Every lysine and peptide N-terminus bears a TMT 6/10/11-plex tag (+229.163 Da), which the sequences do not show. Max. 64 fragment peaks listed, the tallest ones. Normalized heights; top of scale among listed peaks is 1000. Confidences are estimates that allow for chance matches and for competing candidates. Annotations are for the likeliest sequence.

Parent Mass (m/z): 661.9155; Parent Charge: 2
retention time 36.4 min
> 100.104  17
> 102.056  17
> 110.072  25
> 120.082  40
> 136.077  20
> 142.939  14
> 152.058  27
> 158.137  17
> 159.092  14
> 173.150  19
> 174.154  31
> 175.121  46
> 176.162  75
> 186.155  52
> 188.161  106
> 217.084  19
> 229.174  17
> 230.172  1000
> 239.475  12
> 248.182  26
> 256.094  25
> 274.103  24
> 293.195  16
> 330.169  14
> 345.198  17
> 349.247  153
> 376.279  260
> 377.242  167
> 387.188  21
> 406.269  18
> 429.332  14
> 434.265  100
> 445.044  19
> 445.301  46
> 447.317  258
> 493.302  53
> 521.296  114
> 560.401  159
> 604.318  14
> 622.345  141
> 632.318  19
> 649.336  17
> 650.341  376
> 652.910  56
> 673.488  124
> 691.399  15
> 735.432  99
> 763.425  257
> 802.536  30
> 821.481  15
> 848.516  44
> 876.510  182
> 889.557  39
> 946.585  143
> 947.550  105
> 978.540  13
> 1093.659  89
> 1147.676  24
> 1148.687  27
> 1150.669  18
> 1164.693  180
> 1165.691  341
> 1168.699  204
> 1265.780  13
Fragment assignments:
- 376.279: y1 +K
- 447.317: y2 +A
- 560.401: y3 +L
- 673.488: y4 +L
- 802.536: y5 +E
- 889.557: y6 +S
- 946.585: y7 +G
- 377.242: b1 +F
- 434.265: b2 +G
- 521.296: b3 +S
- 650.341: b4 +E
- 763.425: b5 +L
- 876.510: b6 +L
- 947.550: b7 +A
- 349.247: a1
- 406.269: a2
- 493.302: a3
- 622.345: a4
- 735.432: a5
- 848.516: a6
- 652.910: precursor-H2O++
- 217.084: internal SE
- 256.094: internal GSE-H2O
- 274.103: internal GSE
- 330.169: internal SEL
- 387.188: internal GSEL
- 102.056: immonium E
- 120.082: immonium F
- 230.172: tag ion
Potential peptides:
1) FGSELLAK - 99%
Modifications: only the fixed ones
Formula: C56[13C]8H105N11[15N]2O16
Intensity explained: 71%
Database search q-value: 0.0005
Measured neutral mass: 1321.816 Da

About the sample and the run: The peptides come from proteins digested with trypsin. Fragmentation was done with HCD.